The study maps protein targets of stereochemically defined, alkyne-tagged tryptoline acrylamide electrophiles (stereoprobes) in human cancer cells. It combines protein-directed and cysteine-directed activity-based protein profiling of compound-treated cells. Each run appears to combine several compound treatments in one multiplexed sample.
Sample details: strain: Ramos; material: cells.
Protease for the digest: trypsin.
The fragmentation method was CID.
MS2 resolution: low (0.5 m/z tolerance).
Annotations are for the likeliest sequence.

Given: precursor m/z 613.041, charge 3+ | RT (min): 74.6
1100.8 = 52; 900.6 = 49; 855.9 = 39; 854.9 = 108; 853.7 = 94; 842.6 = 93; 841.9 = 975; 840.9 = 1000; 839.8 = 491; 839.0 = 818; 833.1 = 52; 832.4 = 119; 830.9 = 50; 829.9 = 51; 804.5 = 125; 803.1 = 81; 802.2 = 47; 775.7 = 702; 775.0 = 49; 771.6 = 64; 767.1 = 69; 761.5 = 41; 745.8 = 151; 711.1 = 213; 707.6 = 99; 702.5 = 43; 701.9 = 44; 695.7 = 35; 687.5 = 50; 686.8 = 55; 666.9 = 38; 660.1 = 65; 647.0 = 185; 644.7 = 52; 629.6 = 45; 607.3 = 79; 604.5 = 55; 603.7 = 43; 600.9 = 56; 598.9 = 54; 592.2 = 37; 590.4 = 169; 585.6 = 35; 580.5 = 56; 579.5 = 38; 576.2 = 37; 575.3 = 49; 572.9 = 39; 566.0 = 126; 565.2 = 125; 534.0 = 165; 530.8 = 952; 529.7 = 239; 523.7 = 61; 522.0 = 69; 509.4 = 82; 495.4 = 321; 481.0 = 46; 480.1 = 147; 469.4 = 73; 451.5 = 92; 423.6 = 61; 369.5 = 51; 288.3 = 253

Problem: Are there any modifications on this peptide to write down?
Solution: Yes, list a TMTpro tag on the N-terminus and a TMTpro tag on K1.

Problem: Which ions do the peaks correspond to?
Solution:
m/z 288.3: y2+
m/z 771.6: y6+
m/z 900.6: y7+
m/z 534.0: b4++
m/z 590.4: b5++
m/z 647.0: b6++
m/z 711.1: b7++
m/z 775.7: b8++
m/z 832.4: b9++

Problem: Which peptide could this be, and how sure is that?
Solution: (tmtpro)-K(tmtpro)AEELLQELR, high, 99%